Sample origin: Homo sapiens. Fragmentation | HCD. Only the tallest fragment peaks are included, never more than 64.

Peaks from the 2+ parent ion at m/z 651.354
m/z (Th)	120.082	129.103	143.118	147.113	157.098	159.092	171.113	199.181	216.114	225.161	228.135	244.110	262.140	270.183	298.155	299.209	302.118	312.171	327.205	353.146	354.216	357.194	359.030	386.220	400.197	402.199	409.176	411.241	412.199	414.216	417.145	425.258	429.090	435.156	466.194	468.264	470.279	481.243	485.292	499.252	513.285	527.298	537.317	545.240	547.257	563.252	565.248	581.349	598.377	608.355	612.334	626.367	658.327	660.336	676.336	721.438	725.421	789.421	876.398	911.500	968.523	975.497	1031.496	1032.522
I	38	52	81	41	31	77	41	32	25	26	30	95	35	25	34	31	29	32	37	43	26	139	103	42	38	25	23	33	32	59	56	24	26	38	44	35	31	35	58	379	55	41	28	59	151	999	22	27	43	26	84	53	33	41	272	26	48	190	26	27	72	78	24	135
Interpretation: VGIGWLIPGM(ox)DK
Match confidence: secure, 99%
PTMs: oxidation on M10
Theoretical neutral mass: 1300.6849 Da
Explained intensity: 78%
From protein: Peptidyl-prolyl cis-trans isomerase FKBP9 (FKBP9, O95302)
Organism: Homo sapiens
Measured neutral mass: 1300.693 Da
Identified fragments:
129.103: a2
143.118: GI-CO internal
147.113: y1
157.098: b2
159.092: imm. W
171.113: GI internal
216.114: GW-CO internal
228.135: GIG internal
244.110: GW internal
262.140: y2
270.183: b3
299.209: a4
302.118: PGM(ox) internal
327.205: b4
357.194: IGW internal
402.199: y4-CH4SO
409.176: y3
414.216: GIGW internal
417.145: PGM(ox)D internal
466.194: y4
470.279: IGWL internal
485.292: a5
499.252: y5-CH4SO
513.285: b5
545.240: y5-H2O
563.252: y5
598.377: a6
608.355: b6-H2O
612.334: y6-CH4SO
626.367: b6
658.327: y6-H2O
676.336: y6
721.438: b7-H2O
725.421: y7-CH4SO
789.421: y7
911.500: y8-CH4SO
968.523: y9-CH4SO
975.497: y8
1032.522: y9